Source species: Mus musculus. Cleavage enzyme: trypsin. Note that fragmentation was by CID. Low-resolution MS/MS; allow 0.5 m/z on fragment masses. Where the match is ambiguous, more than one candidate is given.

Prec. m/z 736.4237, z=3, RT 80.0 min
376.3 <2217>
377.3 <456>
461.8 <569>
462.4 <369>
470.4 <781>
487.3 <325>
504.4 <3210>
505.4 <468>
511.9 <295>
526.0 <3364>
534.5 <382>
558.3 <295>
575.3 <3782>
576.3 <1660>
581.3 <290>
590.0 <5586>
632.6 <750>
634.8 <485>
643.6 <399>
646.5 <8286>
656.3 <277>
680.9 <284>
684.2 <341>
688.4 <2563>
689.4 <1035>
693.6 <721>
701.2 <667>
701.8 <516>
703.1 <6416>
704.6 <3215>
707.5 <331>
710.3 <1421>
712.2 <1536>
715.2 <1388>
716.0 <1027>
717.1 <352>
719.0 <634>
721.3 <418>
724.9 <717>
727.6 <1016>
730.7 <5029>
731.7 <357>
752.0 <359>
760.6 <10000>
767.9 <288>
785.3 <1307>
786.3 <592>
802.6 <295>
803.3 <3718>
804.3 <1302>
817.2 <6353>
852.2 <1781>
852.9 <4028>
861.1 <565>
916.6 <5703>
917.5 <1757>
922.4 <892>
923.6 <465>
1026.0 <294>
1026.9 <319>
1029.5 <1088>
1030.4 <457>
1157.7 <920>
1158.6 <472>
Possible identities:
#1 [TMT6plex]-AAAGGVEHQQLLDLAQK[TMT6plex] | 99%
Modifications: a TMT 6/10/11-plex tag on the N-terminus and a TMT 6/10/11-plex tag on K17 | Monoisotopic mass: 2206.2476 Da | Intensity explained: 81% | Protein match: Cytochrome b-c1 complex subunit 1, mitochondrial (Uqcrc1, Q9CZ13) | Location: 232-248 | Protein's organism: Mus musculus | Measured neutral mass: 2206.249 Da
Fragment ions: 376.3 y(1), 504.4 y(2), 575.3 y(3), 688.4 y(4), 803.3 y(5), 916.6 y(6), 1029.5 y(7), 1157.7 y(8), 643.6 y(9)^2, 712.2 y(10)^2, 656.3 b(6), 785.3 b(7), 922.4 b(8), 461.8 b(8)^2, 526.0 b(9)^2, 590.0 b(10)^2, 646.5 b(11)^2, 703.1 b(12)^2, 760.6 b(13)^2, 817.2 b(14)^2, 852.9 b(15)^2, 487.3 y(2)-NH3, 558.3 y(3)-NH3, 730.7 prec-H2O^3, 377.3 y(1) 13C, 505.4 y(2) 13C, 576.3 y(3) 13C, 689.4 y(4) 13C, 786.3 b(7) 13C, 804.3 y(5) 13C, 917.5 y(6) 13C, 923.6 b(8) 13C, 1030.4 y(7) 13C, 1158.6 y(8) 13C